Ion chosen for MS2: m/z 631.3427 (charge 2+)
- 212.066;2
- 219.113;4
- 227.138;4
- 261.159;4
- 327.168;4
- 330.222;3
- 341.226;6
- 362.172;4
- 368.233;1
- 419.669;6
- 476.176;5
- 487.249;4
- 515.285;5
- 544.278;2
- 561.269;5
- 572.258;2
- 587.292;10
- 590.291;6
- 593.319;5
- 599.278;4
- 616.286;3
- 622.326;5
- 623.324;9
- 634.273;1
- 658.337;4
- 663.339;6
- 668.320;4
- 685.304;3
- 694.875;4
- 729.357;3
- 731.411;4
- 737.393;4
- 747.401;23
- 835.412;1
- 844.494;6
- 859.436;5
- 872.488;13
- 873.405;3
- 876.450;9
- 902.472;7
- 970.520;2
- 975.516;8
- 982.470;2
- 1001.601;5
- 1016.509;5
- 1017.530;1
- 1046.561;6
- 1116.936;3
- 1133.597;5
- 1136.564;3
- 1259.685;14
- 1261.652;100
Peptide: KSAVEPFLENK
Reliability: 0.99
PTMs: none; Monoisotopic mass: 1260.6714 Da; Intensity explained: 25%; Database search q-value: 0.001; From protein: Protease-4 (SAMN05444388_101194, A0A1M5G010); Protein positions: 188-198; Protein's organism: Flavobacterium johnsoniae; Observed mass: 1260.671 Da; Residues whose order the peaks leave open: P6-L8, N10-K11
What each peak is:
- 212.066;2 ?
- 219.113;4 ?
- 227.138;4 ?
- 261.159;4 y2+
- 327.168;4 ?
- 330.222;3 ?
- 341.226;6 ?
- 362.172;4 ?
- 368.233;1 b4-H2O+
- 419.669;6 ?
- 476.176;5 ?
- 487.249;4 ?
- 515.285;5 b5+
- 544.278;2 ?
- 561.269;5 ?
- 572.258;2 ?
- 587.292;10 ?
- 590.291;6 ?
- 593.319;5 ?
- 599.278;4 ?
- 616.286;3 ?
- 622.326;5 parent-H2O++
- 623.324;9 ?
- 634.273;1 ?
- 658.337;4 ?
- 663.339;6 ?
- 668.320;4 ?
- 685.304;3 ?
- 694.875;4 ?
- 729.357;3 ?
- 731.411;4 ?
- 737.393;4 ?
- 747.401;23 y6+
- 835.412;1 ?
- 844.494;6 a8+
- 859.436;5 y7-NH3+
- 872.488;13 b8+
- 873.405;3 ?
- 876.450;9 y7+
- 902.472;7 ?
- 970.520;2 ?
- 975.516;8 y8+
- 982.470;2 ?
- 1001.601;5 ?
- 1016.509;5 ?
- 1017.530;1 ?
- 1046.561;6 y9+
- 1116.936;3 ?
- 1133.597;5 y10+
- 1136.564;3 ?
- 1259.685;14 ?
- 1261.652;100 ?

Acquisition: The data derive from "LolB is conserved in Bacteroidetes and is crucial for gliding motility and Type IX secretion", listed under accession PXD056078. This sample is of Flavobacterium johnsoniae origin. Proteolysis: trypsin. Acquisition was done on timsTOF Pro.